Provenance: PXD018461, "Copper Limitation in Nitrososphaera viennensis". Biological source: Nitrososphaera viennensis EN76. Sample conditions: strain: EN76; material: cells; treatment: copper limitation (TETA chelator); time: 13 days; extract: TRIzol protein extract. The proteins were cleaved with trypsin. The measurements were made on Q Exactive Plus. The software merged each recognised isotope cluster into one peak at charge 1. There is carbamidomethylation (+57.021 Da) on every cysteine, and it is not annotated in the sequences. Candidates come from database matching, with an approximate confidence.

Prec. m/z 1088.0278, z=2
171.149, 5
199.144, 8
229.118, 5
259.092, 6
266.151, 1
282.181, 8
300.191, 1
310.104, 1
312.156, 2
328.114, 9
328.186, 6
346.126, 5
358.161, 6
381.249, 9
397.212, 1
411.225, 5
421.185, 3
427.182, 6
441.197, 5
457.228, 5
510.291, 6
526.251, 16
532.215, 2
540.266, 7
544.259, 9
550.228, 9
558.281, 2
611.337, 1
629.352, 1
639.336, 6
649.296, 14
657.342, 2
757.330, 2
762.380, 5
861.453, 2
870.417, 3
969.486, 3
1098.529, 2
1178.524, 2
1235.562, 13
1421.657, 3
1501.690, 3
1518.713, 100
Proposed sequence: VVEESIPSVGSDDVIVECNK
Probability: 0.99
Alternatives: none close
Molecular formula: C91H151N23O36S; Calculated monoisotopic mass: 2174.0413 Da; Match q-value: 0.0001; Protein's organism: Nitrososphaera viennensis; Measured neutral mass: 2174.041 Da
Assigned peaks:
  421.185 y3
  550.228 y4
  649.296 y5
  762.380 y6
  861.453 y7
  1178.524 y10
  1235.562 y11
  1421.657 y13
  1518.713 y14
  199.144 b2
  328.186 b3
  457.228 b4
  544.259 b5
  657.342 b6
  532.215 y4-H2O
  1501.690 y14-NH3
  526.251 b5-H2O
  639.336 b6-H2O
  171.149 a2
  300.191 a3
  629.352 a6
  229.118 int VE
  259.092 int EE
  328.114 int EES-H2O
  346.126 int EES
  358.161 int VEE